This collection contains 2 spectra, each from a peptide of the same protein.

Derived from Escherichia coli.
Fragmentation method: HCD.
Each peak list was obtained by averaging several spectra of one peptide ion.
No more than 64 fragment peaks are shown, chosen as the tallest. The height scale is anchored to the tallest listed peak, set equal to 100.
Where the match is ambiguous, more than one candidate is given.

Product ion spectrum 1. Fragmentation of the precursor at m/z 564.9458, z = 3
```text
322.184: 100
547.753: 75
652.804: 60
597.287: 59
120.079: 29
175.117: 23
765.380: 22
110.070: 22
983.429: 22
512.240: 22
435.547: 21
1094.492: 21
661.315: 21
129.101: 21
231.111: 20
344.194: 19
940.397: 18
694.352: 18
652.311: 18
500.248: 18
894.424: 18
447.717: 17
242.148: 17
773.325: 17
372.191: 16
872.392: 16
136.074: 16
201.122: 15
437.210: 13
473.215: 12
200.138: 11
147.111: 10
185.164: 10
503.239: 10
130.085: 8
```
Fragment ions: 175.117 -> y1 +R | 322.184 -> y2 +F | 437.210 -> y3 +D | 694.352 -> y5 +EK | 765.380 -> y6 +A | 894.424 -> y7 +E | 447.717 -> y7²⁺ | 512.240 -> y8²⁺ +E | 1094.492 -> y9 +A | 547.753 -> y9²⁺ | 597.287 -> y10²⁺ +V | 661.315 -> y11²⁺ +Q | 372.191 -> b3 +E(pyro)FI | 500.248 -> b4 +Q | 652.311 -> y11-H2O²⁺ | 652.804 -> y11-NH3²⁺ | 231.111 -> a2 | 344.194 -> a3 | 242.148 -> int IQ | 120.079 -> imm. F
Putative peptide: E(pyro)FIQVAEEAEKDFR (confidence 0.99)

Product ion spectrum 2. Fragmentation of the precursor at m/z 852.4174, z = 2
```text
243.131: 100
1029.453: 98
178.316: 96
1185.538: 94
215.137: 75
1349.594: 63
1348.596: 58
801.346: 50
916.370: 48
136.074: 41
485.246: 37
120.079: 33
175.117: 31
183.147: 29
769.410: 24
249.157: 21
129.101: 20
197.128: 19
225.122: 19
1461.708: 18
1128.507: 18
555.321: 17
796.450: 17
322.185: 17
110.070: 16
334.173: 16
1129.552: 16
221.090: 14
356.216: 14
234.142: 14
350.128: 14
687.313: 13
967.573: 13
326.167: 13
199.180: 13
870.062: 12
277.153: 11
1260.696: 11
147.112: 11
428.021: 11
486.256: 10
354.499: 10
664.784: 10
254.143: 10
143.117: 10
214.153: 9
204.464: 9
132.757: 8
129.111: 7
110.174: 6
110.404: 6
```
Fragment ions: 175.117 -> y1 +R | 485.246 -> y3 +FY | 687.313 -> y5 +SD | 801.346 -> y6 +N | 916.370 -> y7 +D | 1029.453 -> y8 +I | 1128.507 -> y9 +V | 1185.538 -> y10 +G | 1348.596 -> y11 +Y | 1461.708 -> y12 +L | 243.131 -> b2 +EL | 356.216 -> b3 +L | 225.122 -> b2-H2O | 1349.594 -> b12-NH3 | 215.137 -> a2 | 221.090 -> int YG | 249.157 -> int LY-CO | 277.153 -> int LY | 334.173 -> int LYG | 350.128 -> int SDF | 120.079 -> imm. F | 129.111 -> imm. R | 136.074 -> imm. Y | 486.256 -> y3 M+1
Putative peptide: ELLYGVIDNSDFYR (confidence 0.99)

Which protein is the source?
Phosphoserine aminotransferase (serC, P23721).

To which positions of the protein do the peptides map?
EFIQVAEEAEKDFR (45-58), ELLYGVIDNSDFYR (274-287).

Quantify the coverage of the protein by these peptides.
Of 362 residues, they cover 28 (8%).